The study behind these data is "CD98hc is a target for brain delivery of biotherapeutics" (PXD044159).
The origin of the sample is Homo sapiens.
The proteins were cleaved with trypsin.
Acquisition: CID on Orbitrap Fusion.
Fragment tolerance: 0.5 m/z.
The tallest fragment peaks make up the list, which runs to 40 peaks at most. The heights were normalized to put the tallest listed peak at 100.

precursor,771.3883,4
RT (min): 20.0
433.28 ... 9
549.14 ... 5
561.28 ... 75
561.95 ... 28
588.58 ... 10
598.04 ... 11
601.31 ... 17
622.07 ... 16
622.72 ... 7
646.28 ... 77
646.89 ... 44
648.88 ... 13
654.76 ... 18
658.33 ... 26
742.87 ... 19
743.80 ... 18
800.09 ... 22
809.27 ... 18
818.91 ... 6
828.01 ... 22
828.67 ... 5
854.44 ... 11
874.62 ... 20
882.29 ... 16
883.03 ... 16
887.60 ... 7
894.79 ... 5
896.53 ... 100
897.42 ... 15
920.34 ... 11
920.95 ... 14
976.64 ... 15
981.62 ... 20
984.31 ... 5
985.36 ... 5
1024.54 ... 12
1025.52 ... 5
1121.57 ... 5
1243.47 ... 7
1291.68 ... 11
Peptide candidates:
#1 [TMT6plex]-GDRGENGSP[Oxidation]GAP[Oxidation]GAP[Oxidation]GHP[Oxidation]GPP[Oxidation]GPVGPAGK[TMT6plex] | weak, 40%
Assigned peaks: 433.28 y2 | 601.31 y4 | 658.33 y5 | 854.44 y7 | 1024.54 y9 | 1121.57 y10 | 561.28 y10²⁺ | 1291.68 y12 | 646.28 y12²⁺ | 800.09 y15²⁺ | 920.95 y18²⁺ | 1243.47 b11 | 622.72 b11²⁺ | 742.87 b14²⁺ | 828.01 b16²⁺ | 896.53 b17²⁺ | 981.62 b19²⁺ | 654.76 b19³⁺ | 809.27 b24³⁺ | 818.91 b16-H2O²⁺ | 1025.52 y9+i